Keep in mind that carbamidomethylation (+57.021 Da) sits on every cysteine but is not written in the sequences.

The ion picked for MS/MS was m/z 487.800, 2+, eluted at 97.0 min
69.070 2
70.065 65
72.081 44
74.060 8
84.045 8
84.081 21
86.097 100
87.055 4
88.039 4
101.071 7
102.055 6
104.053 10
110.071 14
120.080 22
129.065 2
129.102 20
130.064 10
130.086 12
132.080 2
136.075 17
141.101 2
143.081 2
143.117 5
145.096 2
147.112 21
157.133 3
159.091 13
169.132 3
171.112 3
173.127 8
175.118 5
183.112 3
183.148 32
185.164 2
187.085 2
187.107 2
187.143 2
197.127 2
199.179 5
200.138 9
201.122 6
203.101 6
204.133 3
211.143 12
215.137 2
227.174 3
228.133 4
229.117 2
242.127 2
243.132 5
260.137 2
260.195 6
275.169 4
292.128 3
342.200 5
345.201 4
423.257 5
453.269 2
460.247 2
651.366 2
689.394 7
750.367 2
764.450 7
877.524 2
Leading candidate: PILEVYLK (90%) / ELVPLYLK (5%)
The evidence is split between these peptides.
Formula: C48H79N9O12
Intensity explained: 68%
Cleavages seen: 6 of 7
Labelled peaks for the leading candidate: 70.07 -> Imm-P, 72.08 -> Imm-V, 84.05 -> Imm-E-H2O, 84.08 -> Imm-K-NH3, 86.10 -> Imm-L/I, 102.06 -> Imm-E, 129.10 -> y1-H2O, 130.09 -> y1-NH3, 136.08 -> Imm-Y, 147.11 -> y1, 183.15 -> a2, 199.18 -> internal-IL-CO, 201.12 -> internal-EV-CO, 211.14 -> b2, 215.14 -> internal-LE-CO, 227.17 -> internal-IL, 229.12 -> internal-EV, 243.13 -> internal-LE, 260.20 -> y2, 342.20 -> internal-LEV, 423.26 -> y3, 453.27 -> b4, 651.37 -> y5, 764.45 -> y6

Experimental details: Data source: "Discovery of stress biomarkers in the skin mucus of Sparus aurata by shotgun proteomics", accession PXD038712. The origin of the sample is Sparus aurata. Digestion: trypsin. MS/MS acquired on Q Exactive.